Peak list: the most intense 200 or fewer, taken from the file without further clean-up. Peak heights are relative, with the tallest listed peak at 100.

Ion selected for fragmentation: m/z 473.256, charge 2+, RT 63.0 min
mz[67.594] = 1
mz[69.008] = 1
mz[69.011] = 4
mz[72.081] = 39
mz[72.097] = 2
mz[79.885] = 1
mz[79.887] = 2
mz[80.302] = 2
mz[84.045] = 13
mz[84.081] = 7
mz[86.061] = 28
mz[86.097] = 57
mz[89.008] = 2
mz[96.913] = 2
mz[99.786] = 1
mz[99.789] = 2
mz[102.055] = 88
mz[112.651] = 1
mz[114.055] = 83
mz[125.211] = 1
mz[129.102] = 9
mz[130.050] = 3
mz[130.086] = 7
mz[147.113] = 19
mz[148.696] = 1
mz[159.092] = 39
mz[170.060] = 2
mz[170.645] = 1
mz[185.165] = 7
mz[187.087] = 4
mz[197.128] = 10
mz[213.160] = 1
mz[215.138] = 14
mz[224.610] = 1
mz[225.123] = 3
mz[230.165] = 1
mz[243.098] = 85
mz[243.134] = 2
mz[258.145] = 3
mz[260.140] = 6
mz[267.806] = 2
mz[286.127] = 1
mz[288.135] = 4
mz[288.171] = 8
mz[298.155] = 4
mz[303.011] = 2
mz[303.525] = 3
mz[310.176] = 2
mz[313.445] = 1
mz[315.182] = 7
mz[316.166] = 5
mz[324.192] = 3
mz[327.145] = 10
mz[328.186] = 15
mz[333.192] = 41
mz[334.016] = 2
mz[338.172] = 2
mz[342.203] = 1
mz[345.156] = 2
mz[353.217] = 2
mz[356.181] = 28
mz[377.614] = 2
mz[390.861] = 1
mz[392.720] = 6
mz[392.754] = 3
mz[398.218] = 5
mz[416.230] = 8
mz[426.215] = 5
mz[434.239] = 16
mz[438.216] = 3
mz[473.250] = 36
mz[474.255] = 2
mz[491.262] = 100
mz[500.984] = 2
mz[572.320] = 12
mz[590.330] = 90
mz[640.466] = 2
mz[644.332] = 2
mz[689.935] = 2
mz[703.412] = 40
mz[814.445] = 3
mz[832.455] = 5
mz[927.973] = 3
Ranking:
#1 [Acetyl]-AELVGTWK (99%)
Formula: C44H68N10O13
Calculated mass: 944.4967 Da
Share of listed intensity explained: 90%
Bond coverage: 7 of 7
Measured neutral mass: 944.497 Da
Stretches of unproven order: none
Peak identities: 147.113 = y_1; 333.192 = y_2; 434.239 = y_3; 491.262 = y_4; 590.330 = y_5; 703.412 = y_6; 832.455 = y_7; 114.055 = b_1; 243.098 = b_2; 356.181 = b_3; 129.102 = y_1-H2O; 130.086 = y_1-NH3; 315.182 = y_2-H2O; 316.166 = y_2-NH3; 416.230 = y_3-H2O; 473.250 = y_4-H2O; 572.320 = y_5-H2O; 814.445 = y_7-H2O; 338.172 = b_3-H2O; 86.061 = a_1; 328.186 = a_3; 185.165 = internal LV-CO; 213.160 = internal LV; 215.138 = internal EL-CO; 225.123 = internal EL-H2O; 243.134 = internal EL; 258.145 = internal VGT; 260.140 = internal TW-CO; 288.135 = internal TW; 324.192 = internal ELV-H2O; 327.145 = internal GTW-H2O; 342.203 = internal ELV; 345.156 = internal GTW; 72.081 = imm(V); 84.045 = imm(E-H2O); 84.081 = imm(K-NH3); 86.097 = imm(L/I); 102.055 = imm(E); 159.092 = imm(W); 474.255 = y_4-H2O 13C

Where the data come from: The sample under study is from Schistosoma mansoni. Sample conditions: material: esophageal fragment; time: adult, 45 days after mouse infection. Protease for the digest: trypsin.